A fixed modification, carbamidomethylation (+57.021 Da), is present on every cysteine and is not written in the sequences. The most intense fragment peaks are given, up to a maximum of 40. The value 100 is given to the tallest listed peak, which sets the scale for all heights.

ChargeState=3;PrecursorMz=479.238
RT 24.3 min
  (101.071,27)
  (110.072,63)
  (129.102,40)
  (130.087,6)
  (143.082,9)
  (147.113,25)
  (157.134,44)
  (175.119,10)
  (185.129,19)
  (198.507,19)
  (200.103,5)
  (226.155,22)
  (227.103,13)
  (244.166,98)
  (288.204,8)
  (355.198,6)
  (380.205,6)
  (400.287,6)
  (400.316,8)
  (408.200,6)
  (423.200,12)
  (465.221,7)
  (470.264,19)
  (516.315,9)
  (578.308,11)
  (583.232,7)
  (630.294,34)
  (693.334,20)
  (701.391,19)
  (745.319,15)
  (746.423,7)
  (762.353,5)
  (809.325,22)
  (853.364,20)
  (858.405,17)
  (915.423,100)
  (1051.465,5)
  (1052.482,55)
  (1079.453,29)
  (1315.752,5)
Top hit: IAAQHGIDCPEPK (0.99)
Mods: only the fixed ones
Calculated monoisotopic mass: 1434.6925 Da
Explained intensity: 75%
Backbone bonds with an ion: 9 of 12
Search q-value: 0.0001
Organism: Schistosoma mansoni
Fragment assignments: {"101.071": "imm Q", "110.072": "imm H", "129.102": "y1-H2O", "130.087": "y1-NH3", "143.082": "int(AA)", "147.113": "y1", "157.134": "a2", "185.129": "b2", "200.103": "int(AQ)", "226.155": "y2-H2O", "227.103": "int(PE)", "244.166": "y2", "355.198": "y3-H2O", "408.200": "int(AAQH)", "423.200": "int(HGID)", "470.264": "y4", "578.308": "b6", "630.294": "y5", "745.319": "y6", "858.405": "y7", "915.423": "y8", "1052.482": "y9"}

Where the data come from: The sample under study is from Schistosoma mansoni. The sample was digested using trypsin.